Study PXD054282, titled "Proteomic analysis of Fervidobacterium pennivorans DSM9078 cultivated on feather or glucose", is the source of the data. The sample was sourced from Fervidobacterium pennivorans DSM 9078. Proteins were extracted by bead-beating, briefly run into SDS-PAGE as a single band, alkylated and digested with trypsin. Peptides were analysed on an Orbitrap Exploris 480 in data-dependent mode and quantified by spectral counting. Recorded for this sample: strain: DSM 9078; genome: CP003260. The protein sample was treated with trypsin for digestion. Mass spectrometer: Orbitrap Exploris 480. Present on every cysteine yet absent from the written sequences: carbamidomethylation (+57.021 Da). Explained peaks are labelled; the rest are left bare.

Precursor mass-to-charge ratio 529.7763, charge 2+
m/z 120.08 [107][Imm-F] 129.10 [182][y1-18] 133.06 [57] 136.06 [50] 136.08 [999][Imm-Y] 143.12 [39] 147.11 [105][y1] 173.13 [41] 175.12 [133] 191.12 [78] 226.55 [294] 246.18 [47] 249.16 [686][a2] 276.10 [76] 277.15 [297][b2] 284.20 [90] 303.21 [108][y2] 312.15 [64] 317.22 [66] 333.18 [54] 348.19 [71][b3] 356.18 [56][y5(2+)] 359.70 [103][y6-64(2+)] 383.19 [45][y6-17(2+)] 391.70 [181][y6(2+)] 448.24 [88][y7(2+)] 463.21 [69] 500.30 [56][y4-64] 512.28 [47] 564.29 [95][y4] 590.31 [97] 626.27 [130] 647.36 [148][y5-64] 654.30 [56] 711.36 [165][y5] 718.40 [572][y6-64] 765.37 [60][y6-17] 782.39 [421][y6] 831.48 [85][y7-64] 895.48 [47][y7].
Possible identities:
  YLAFNM[Oxidation]RK [99%]
Calculated mass: 1057.5379 Da
Explained intensity: 76%
Bond coverage: 6 of 7
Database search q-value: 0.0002
From protein: ABC-type dipeptide transport system, periplasmic component (Ferpe_1462, H9UDD8)
Residues: 323-330
Residues the ladder does not order: N5-M6